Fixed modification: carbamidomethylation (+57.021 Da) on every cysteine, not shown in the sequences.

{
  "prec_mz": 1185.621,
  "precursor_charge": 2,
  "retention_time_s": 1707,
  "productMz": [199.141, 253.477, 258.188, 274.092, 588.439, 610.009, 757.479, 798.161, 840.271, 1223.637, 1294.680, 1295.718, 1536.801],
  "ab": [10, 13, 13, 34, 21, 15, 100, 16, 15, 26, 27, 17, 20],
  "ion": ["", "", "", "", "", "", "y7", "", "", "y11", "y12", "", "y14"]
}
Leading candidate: DLSEYLLLEASYTDPISLSLK
Chance of being right: 60%

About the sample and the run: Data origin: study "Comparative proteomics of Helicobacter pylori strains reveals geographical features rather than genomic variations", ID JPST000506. Enzyme used for proteolysis: trypsin.